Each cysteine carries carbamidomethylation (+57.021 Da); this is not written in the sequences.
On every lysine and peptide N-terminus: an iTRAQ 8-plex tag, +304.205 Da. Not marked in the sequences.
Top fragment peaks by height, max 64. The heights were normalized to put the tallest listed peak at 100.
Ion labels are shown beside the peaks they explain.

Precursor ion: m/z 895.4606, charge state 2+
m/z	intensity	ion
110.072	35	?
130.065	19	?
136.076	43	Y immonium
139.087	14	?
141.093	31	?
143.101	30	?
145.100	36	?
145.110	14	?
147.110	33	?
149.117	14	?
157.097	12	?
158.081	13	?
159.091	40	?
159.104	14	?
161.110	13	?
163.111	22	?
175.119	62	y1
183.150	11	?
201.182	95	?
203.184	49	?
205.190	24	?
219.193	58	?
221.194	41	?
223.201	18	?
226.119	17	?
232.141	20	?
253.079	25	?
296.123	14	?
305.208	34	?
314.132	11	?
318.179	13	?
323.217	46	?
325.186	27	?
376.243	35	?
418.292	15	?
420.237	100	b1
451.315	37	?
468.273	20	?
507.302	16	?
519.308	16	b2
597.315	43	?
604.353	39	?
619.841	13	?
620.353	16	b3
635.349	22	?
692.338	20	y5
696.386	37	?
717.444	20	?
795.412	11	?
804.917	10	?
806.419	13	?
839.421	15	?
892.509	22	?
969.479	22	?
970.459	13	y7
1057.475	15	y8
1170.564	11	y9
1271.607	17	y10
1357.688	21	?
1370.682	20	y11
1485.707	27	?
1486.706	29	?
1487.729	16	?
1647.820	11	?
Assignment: DVTLSMFPQYER
Confidence: firm, 99%
Modified residues: only the fixed ones
Formula: C73[13C]7H124N19[15N]O24S
Theoretical neutral mass: 1788.9023 Da
Intensity explained: 20%
Bonds covered: 7 of 11
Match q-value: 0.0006
Precursor neutral mass: 1788.907 Da

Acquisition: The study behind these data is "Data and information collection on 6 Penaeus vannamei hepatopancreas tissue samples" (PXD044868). Species: Penaeus vannamei. Sample details: material: hepatopancreas; treatment: white spot syndrome virus infection; time: 12 h post infection. Proteins were proteolysed with trypsin. Which instrument? Q Exactive HF.